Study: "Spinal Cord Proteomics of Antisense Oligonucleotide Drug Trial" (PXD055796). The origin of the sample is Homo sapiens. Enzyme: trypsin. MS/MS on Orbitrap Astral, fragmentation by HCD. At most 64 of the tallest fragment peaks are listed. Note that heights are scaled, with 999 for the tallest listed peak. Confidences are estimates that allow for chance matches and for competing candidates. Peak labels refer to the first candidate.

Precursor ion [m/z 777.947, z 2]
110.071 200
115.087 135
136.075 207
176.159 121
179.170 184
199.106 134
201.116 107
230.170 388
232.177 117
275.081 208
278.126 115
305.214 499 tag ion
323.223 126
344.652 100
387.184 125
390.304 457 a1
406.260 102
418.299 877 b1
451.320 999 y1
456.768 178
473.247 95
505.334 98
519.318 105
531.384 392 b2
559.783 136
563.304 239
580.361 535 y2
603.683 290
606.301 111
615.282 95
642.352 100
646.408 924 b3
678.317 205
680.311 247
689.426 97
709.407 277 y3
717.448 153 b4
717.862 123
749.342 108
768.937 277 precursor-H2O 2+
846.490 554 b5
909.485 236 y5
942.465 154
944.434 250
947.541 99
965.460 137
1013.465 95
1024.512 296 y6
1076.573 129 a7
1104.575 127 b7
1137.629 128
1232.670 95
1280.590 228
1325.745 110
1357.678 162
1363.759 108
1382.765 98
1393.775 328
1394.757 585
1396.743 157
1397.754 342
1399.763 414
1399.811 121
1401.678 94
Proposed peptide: [TMTpro]-LIDAEEEK[TMTpro]
Match probability: 99%
Modifications: a TMTpro tag on the N-terminus and a TMTpro tag on K8 | Formula: C56[13C]14H117N11[15N]4O23 | Calculated monoisotopic mass: 1553.8798 Da | Intensity explained: 45% | Bonds covered: 7 of 7 | Species: Homo sapiens | Neutral mass: 1553.879 Da | Stretches of unproven order: none